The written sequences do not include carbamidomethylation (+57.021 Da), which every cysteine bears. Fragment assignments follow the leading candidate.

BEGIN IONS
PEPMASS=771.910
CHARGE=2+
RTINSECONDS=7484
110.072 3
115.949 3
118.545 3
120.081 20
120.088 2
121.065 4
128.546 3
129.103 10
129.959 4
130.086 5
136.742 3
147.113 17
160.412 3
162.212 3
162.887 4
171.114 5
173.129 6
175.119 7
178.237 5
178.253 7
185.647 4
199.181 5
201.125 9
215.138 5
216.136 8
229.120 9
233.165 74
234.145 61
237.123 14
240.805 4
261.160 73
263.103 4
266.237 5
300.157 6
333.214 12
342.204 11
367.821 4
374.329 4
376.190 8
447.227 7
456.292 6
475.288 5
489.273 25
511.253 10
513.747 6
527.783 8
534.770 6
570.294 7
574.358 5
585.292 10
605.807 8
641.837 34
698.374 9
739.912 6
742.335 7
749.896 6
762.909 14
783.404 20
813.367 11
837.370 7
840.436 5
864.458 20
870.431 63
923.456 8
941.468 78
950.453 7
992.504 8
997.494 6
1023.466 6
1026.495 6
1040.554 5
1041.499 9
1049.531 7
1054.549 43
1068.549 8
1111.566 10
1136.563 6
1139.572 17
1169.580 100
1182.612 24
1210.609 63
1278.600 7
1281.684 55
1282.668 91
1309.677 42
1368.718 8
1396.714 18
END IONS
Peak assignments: -
Peptide: not identified
Neutral mass: 1541.805 Da

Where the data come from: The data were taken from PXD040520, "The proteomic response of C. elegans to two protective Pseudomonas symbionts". The sample was taken from Caenorhabditis elegans. Sample details: material: whole body; genotype: wild type; treatment: Pseudomonas lurida MYb11; time: 12 h post L4 (young adult); medium: peptone-free medium plates. Digestion was done with trypsin. MS2 spectra: HCD, acquired on Orbitrap Fusion Lumos.